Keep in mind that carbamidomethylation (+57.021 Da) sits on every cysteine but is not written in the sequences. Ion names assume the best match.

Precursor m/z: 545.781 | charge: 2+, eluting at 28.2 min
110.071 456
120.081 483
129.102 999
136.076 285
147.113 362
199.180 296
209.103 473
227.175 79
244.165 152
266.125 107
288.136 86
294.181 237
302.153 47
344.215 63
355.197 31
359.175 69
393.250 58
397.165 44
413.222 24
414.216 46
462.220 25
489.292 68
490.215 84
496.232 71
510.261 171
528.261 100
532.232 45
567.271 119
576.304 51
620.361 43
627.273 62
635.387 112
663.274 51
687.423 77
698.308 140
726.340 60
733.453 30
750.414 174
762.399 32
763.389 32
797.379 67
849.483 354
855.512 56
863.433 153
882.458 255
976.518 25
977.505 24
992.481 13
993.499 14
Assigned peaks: 147.113 [y1], 294.181 [y2], 393.250 [y3], 413.222 [y7++], 882.458 [y8], 510.261 [y9++], 209.103 [b2], 266.125 [b3], 397.165 [b4], 496.232 [b5], 567.271 [b6], 698.308 [b7], 797.379 [b8], 129.102 [y1-H2O], 288.136 [GMV internal], 302.153 [MVA internal], 359.175 [GMVA internal], 110.071 [immonium H], 120.081 [immonium F]
Proposed peptide: AHGMVAMVFK
Posterior probability: 0.99
Mods: none
Elemental formula: C49H79N13O11S2
Explained intensity: 62%
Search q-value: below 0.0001
Protein: Wings apart-like protein homolog (WAPL, Q7Z5K2)
Protein positions: 696-705
Organism: Homo sapiens
Order not shown by the fragments: none

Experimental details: Source organism: Homo sapiens. Digestion: trypsin. Tandem mass spectra were obtained by HCD.